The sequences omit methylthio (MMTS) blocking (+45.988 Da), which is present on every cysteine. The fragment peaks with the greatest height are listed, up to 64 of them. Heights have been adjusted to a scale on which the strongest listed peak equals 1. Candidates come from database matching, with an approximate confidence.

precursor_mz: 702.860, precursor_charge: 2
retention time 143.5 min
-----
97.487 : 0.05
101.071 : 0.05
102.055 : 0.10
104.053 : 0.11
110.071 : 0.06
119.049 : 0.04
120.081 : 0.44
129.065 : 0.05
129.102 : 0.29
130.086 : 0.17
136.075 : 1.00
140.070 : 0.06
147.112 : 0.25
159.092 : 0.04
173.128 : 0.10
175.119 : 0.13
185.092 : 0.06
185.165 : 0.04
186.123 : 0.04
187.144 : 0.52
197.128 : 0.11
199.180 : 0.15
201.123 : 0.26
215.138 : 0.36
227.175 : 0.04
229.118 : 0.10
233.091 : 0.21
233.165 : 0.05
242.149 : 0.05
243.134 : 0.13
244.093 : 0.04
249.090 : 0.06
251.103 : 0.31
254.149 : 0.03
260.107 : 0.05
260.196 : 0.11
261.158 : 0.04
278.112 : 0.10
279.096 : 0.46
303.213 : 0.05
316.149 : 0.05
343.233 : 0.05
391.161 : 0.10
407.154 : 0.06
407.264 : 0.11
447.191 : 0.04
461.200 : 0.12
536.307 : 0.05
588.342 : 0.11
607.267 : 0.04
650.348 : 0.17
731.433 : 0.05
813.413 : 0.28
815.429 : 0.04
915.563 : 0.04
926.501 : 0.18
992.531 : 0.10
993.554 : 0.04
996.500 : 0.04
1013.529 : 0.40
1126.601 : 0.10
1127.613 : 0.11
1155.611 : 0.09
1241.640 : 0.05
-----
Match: YDISLYNEFLK - 0.90
Formula: C67H97N13O20
Matched intensity: 62%
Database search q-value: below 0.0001
Protein: Rab guanine nucleotide exchange factor SEC2 (SEC2, P17065)
Species: Saccharomyces cerevisiae
Neutral mass: 1403.705 Da
Residues the ladder does not order: none
Explained peaks:
102.06 → immonium E
120.08 → immonium F
129.10 → y1-H2O
130.09 → y1-NH3
136.08 → immonium Y
147.11 → y1
173.13 → IS-CO internal
201.12 → IS internal
229.12 → DI internal
233.17 → FL-CO internal
244.09 → NE internal
251.10 → a2
260.20 → y2
261.16 → FL internal
278.11 → YN internal
279.10 → b2
316.15 → DIS internal
391.16 → NEF internal
407.15 → YNE internal
407.26 → y3
461.20 → b4-H2O
536.31 → y4
650.35 → y5
813.41 → y6
926.50 → y7
996.50 → y8-NH3
1013.53 → y8
1241.64 → y10

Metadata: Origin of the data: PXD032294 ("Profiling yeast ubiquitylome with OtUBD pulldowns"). Taxon: Saccharomyces cerevisiae. The study tests an affinity resin built from a high-affinity ubiquitin-binding domain (OtUBD) for enriching ubiquitylated proteins from budding yeast lysates. One experiment compares OtUBD resin with a control resin under native and denaturing lysis. A second compares OtUBD-enriched ubiquitylomes of wild-type yeast with E3 ligase deletion strains (bre1Δ, pib1Δ) by label-free quantitation. Recorded for this sample: material: whole cell lysate, affinity pulldown eluate; medium: YPD; time: mid-exponential phase. The digestion used trypsin. Spectra from Q Exactive.